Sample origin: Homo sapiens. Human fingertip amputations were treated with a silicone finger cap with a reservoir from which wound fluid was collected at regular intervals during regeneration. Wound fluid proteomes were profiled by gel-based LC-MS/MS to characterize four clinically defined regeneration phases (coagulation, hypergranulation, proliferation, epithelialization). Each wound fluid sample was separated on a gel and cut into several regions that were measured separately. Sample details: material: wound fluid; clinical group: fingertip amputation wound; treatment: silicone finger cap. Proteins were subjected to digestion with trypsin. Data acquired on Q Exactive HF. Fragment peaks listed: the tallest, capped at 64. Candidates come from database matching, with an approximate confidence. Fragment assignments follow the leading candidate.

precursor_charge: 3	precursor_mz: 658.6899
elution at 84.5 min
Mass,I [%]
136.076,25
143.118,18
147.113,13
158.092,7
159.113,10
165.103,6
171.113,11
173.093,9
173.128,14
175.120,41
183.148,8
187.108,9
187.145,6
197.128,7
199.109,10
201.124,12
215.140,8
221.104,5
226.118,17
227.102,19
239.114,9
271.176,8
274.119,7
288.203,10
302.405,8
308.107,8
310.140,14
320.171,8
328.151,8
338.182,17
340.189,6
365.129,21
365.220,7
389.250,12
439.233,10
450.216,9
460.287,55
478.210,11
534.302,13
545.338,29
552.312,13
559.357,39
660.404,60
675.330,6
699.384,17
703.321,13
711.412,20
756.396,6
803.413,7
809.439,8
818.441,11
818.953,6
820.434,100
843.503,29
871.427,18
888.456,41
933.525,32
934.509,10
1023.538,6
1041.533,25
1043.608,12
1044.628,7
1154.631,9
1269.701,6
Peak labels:
| m/z | ion |
|---|---|
| 820.434 | y7 |
| 660.404 | y6 |
| 460.287 | y4 |
| 175.120 | y1 |
| 559.357 | y5 |
| 933.525 | y8 |
| 1041.533 | b9 |
| 143.118 | Imm-K(ac) |
| 871.427 | b8 |
| 699.384 | b6 |
| 338.182 | b3 |
| 173.128 | a2 |
| 534.302 | b5-H2O |
| 552.312 | b5 |
| 389.250 | y3 |
| 201.124 | b2 |
| 171.113 | internal VA |
| 288.203 | y2 |
| 439.233 | b4 |
| 1154.631 | b10 |
| 173.093 | internal AT |
| 239.114 | internal HT |
| 215.140 | internal TL |
| 320.171 | b3-H2O |
| 271.176 | y2-NH3 |
| 803.413 | y7-NH3 |
| 197.128 | internal TL-H2O |
| 158.092 | y1-NH3 |
| 187.145 | internal TL-CO |
| 818.953 | y14²⁺ |
| 756.396 | b7 |
| 1023.538 | b9-H2O |
| 221.104 | internal HT-H2O |
ID: SLHTLFGDK(+42.01)LC(+57.02)TVATLR
Assignment confidence: 90%
Modifications: acetylation on K9 and carbamidomethylation on C11; Formula: C87H144N24O26S; Mass error: +3.8 ppm; Bond coverage: 15 of 16; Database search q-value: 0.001; From protein: Albumin (ALB, P02768); Taxon: Homo sapiens; Observed mass: 1973.048 Da